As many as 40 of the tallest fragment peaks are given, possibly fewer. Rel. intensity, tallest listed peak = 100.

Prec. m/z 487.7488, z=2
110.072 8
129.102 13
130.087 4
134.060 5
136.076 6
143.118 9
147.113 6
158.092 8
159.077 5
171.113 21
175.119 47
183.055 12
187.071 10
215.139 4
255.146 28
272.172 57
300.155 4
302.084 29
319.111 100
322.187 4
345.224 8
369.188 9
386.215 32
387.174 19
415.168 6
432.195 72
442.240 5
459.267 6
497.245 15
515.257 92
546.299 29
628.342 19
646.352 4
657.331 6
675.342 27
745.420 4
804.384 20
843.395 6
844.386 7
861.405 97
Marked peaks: 861.405 y8 | 175.119 y1 | 546.299 y5 | 675.342 y6 | 171.113 b2 | 804.384 y7 | 143.118 a2 | 158.092 y1-NH3 | 345.224 y3 | 844.386 y8-NH3 | 459.267 y4 | 657.331 y6-H2O | 843.395 y8-H2O | 442.240 y4-NH3 | 300.155 b3
Assignment: IGEESNGLR
Posterior probability: 99%
Molecular formula: C39H67N13O16; Precursor error: +0.2 ppm; Backbone bonds with an ion: 7 of 8; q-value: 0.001; Source protein: peptidylprolyl isomerase (SFRICE_002866, A0A2H1V5V9); Position in protein: 69-77; Residues the ladder does not order: G7-L8

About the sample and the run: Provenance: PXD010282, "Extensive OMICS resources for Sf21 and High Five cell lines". Species listed for the study: Spodoptera frugiperda and Trichoplusia ni. Sample details: strain: Sf21; material: cells; extract: tryptic peptides, high pH reversed-phase prefractionated; method: MaxQuant Andromeda peak list, HCD FTMS. Cleavage enzyme: trypsin. Fragments with a clear isotope pattern were recalculated as singly charged ions.